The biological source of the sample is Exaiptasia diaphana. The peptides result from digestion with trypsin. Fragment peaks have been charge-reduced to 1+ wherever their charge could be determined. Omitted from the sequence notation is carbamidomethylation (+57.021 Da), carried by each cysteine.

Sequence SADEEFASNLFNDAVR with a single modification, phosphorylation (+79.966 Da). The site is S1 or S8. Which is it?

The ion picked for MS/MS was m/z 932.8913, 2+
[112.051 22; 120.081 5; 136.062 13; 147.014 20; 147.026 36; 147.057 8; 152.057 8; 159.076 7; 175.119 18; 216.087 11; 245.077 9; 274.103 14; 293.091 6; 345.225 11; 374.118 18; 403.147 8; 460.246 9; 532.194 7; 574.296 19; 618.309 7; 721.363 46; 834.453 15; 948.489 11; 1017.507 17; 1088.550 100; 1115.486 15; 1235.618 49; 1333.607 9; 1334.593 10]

Take b3 at 274.103, y9 at 1115.486 and y11 at 1333.607: this evidence fits S8 and not S1. Position of the modification: S8. Written out: SADEEFAS[Phospho]NLFNDAVR.

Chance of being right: 99%
Annotated peaks:
y10-H3PO4	1088.550
y11-H3PO4	1235.618
y6	721.363
y5	574.296
y1	175.119
DEE internal	374.118
y9-H3PO4	1017.507
y9	1115.486
y7	834.453
b3	274.103
y8	948.489
y3	345.225
y11 isotope	1334.593
y4	460.246
DE internal	245.077
y11	1333.607
b4	403.147
y11-H3PO4 2+	618.309
b2	159.076
b5	532.194
imm(F)	120.081